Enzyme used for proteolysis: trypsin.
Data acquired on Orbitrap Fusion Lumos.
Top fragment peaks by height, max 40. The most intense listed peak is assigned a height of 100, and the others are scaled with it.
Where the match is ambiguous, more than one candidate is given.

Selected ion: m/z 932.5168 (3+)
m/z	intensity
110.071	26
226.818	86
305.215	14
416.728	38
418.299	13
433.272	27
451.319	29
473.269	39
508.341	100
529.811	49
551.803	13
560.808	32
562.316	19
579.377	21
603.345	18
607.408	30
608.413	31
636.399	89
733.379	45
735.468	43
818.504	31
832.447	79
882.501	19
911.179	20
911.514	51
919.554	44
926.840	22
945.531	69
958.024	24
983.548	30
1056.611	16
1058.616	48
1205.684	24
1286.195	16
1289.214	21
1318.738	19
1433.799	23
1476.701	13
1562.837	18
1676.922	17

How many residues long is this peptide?
20 residues in total.

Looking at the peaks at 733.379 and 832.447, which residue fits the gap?
The two peaks differ by 99.068; this matches valine (V), residue mass 99.068.

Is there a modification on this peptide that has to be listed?
Yes. To report: a TMTpro tag on the N-terminus, oxidation on M15 and a TMTpro tag on K20.

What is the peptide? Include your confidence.
(+304.21)-QEGNVILFIDELHTM(+15.99)VGAGK(+304.21) (high, 99%)

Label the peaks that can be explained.
imm H (110.071), whole tag (305.215), b1+ (433.272), y1+ (451.319), y2+ (508.341), y8-H2O++ (551.803), y8++ (560.808), b2+ (562.316), y3+ (579.377), y4+ (636.399), b4+ (733.379), y5+ (735.468), y6-CH4SO+ (818.504), b5+ (832.447), y6+ (882.501), precursor-CH4SO+++ (911.179), precursor-CH4SO+++ iso1 (911.514), y7-CH4SO+ (919.554), precursor-NH3+++ (926.840), b6+ (945.531), y7+ (983.548), y8-CH4SO+ (1056.611), b7+ (1058.616), b8+ (1205.684), b10+ (1433.799), b11+ (1562.837)